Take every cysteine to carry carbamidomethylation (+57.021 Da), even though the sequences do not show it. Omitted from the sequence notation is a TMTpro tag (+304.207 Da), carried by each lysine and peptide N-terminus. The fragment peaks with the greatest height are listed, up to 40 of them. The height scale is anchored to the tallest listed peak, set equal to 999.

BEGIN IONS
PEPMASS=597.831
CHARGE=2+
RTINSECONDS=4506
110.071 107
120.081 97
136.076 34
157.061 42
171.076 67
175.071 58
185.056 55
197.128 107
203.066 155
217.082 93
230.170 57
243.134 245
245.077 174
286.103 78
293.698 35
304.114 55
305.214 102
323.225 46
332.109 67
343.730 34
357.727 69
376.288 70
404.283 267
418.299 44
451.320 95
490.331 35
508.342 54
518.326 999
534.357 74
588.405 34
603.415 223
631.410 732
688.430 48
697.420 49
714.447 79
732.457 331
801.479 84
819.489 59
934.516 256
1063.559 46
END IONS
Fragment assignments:
b1+ +V	404.283
b2+ +N	518.326
b3+ +I	631.410
b4+ +T	732.457
b5+ +S	819.489
b6+ +D	934.516
b7+ +E	1063.559
y2-H2O+	243.134
b4-H2O+	714.447
b5-H2O+	801.479
a1+	376.288
a2+	490.331
a3+	603.415
int SD-CO	175.071
int SD-H2O	185.056
int SD	203.066
int DE-CO	217.082
int DE	245.077
int TSD-H2O	286.103
int TSD	304.114
int SDE	332.109
tag ion	305.214
Best hit: VNITSDEL
Certainty: firm, 99%
Mods: only the fixed ones
Elemental formula: C45[13C]7H88N10[15N]2O19
Matched intensity: 80%
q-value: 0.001
Measured neutral mass: 1193.647 Da
Residues whose order the peaks leave open: none

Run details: organism=Rattus norvegicus. The sample: material: hippocampus; time: young adult (8 weeks old at start); tmt mix: ethanol gavage and water gavage rats; fraction: 16. Proteins were subjected to digestion with trypsin. What were the spectra measured on? Q Exactive HF.